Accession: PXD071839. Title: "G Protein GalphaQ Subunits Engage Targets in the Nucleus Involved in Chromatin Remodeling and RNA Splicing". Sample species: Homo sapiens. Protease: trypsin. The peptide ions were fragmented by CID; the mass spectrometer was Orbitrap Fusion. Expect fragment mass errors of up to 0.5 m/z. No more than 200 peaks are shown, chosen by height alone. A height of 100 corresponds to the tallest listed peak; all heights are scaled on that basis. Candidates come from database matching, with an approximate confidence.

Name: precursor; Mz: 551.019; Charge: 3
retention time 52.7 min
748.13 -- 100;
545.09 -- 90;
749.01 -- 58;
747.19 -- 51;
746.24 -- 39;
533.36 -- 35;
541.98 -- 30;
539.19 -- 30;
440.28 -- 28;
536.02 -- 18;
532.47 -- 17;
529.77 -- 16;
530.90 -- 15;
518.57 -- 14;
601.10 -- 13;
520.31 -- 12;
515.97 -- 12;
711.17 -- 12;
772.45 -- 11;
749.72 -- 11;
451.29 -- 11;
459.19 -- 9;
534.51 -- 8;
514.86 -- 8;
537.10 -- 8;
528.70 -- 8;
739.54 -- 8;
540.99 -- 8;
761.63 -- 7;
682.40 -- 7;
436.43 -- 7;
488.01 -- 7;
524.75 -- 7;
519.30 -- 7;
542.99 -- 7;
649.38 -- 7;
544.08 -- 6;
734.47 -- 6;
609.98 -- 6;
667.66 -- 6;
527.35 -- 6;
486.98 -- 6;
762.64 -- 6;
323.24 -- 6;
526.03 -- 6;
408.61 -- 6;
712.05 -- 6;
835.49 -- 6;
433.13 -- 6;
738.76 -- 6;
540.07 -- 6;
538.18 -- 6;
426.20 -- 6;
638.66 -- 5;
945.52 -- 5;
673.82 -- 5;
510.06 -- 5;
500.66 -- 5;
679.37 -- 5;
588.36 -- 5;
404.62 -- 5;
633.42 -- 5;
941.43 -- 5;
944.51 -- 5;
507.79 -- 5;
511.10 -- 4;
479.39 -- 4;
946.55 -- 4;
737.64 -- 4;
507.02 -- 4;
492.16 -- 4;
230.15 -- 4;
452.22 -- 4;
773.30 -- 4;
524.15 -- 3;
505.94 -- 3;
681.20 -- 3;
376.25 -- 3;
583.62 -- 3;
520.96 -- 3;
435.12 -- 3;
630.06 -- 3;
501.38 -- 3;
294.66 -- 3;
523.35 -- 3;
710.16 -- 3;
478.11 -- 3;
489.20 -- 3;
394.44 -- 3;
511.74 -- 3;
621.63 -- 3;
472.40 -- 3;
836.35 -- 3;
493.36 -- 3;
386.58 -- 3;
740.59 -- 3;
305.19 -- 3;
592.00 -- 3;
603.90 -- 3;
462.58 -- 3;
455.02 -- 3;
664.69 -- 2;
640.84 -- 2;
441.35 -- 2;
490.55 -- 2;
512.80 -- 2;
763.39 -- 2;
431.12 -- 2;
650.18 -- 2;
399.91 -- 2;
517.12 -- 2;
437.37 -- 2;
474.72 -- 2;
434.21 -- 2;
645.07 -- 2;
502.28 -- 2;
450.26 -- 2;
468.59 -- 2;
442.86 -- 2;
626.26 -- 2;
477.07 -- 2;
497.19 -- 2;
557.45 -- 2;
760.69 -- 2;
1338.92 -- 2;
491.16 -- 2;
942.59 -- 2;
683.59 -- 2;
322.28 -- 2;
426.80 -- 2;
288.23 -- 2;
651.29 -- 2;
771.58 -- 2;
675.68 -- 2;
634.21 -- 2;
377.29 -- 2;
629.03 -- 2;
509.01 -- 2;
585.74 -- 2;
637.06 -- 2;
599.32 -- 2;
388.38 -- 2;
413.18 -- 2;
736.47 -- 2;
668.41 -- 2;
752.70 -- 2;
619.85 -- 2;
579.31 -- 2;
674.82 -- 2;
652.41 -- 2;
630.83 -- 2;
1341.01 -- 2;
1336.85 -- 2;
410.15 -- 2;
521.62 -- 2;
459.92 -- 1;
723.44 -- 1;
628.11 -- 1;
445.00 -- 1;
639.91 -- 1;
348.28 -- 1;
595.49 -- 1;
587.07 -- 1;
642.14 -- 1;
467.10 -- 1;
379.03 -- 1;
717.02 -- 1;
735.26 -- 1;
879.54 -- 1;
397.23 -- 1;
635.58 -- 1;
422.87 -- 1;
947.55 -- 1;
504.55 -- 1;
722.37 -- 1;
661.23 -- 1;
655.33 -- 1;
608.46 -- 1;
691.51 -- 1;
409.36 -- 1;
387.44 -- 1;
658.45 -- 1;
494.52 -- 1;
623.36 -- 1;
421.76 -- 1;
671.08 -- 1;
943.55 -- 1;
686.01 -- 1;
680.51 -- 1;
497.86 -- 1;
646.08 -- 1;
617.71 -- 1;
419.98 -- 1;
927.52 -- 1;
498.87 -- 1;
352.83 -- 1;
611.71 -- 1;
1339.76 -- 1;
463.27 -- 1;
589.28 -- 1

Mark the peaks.
y1 +K(+304.21) (451.29); y2 +H (588.36); y4 +PS (772.45); b1 +(+304.21)-A (376.25); b3++ +K(+304.21)A (440.28); b5++ +PS (532.47); b6++ +H (601.10); parent-H2O+++ (545.09); y1 isotope (452.22); y2 isotope (589.28); y4 isotope (773.30)

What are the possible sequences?
* (+304.21)-AK(+304.21)APSHK(+304.21) (0.90)

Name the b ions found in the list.
b1, b3, b5 and b6.

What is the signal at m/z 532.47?
That's b5++ at m/z 532.47, in other words the first 5 residues (AKAPS), charge 2+.

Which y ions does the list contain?
y1, y2 and y4.

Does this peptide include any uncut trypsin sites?
1: after K2.